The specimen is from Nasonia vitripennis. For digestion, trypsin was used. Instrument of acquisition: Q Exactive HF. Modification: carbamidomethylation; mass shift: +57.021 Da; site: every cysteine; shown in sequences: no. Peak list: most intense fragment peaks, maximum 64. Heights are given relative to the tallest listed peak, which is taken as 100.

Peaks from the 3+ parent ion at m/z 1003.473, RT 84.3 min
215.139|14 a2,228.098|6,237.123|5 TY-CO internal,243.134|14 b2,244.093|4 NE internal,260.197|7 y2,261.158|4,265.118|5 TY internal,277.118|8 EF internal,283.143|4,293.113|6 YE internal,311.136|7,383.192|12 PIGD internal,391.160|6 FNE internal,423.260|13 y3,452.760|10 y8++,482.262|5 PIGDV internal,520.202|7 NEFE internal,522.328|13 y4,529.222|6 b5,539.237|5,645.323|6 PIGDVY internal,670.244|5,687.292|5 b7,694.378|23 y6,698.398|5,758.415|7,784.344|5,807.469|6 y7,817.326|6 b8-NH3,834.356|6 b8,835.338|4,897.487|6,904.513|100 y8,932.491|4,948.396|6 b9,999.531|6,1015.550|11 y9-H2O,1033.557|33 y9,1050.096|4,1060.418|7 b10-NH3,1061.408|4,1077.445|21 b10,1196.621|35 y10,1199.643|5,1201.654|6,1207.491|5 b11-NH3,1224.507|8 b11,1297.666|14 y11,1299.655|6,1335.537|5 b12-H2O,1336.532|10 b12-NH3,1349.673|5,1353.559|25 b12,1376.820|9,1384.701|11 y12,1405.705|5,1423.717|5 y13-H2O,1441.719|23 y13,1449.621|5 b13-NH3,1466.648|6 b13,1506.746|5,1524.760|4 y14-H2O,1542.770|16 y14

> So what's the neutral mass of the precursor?
That works out to 3007.397 Da: (m/z − 1.00728) × 3.

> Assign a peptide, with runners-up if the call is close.
IEGNDSAFNEFEITGSTYEPIGDVYLK, firm, 99%

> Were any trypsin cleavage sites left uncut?
Count: 0.

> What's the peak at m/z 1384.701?
m/z 1384.701 is labelled y12, which refers to the last 12 residues (STYEPIGDVYLK), charge 1+.

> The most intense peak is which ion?
That peak, m/z 904.513, is y8: the last 8 residues (PIGDVYLK), charge 1+.